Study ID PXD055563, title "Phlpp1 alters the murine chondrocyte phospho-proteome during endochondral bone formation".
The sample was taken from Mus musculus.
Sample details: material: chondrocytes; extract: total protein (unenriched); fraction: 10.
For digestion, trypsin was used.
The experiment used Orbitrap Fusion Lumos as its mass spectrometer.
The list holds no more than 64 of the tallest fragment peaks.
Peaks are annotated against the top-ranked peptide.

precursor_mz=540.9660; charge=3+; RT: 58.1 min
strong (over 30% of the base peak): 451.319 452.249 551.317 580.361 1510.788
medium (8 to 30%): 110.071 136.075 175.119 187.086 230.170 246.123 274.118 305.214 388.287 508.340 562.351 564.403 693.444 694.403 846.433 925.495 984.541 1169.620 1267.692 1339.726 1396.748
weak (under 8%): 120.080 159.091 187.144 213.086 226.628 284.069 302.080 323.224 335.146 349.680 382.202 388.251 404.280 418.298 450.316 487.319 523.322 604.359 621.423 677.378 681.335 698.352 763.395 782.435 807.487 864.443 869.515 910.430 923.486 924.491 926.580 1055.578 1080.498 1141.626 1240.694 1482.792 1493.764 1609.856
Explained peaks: y1 +K(tmtpro) (451.319); y2 +E (580.361); y3 +I (693.444); b1 +(tmtpro)-M(ox) (452.249); b2 +V (551.317); b3 +M(ox) (698.352); y2-H2O (562.351); b2-CH4SO (487.319); b4-CH4SO (763.395); b5-CH4SO (864.443); b5-H2O (910.430); a2 (523.322); whole tag (305.214)
Ranked matches:
1. (tmtpro)-M(ox)VM(ox)ETIEK(tmtpro) (99%)
Mods: a TMTpro tag on the N-terminus, oxidation on M1, oxidation on M3 and a TMTpro tag on K8
Molecular formula: C57[13C]14H123N11[15N]4O22S2
Precursor mass error: +0.1 ppm
Intensity explained: 39%
Cleavages seen: 6 of 7
Organism: Mus musculus
Measured neutral mass: 1619.876 Da
Order not shown by the fragments: E4-T5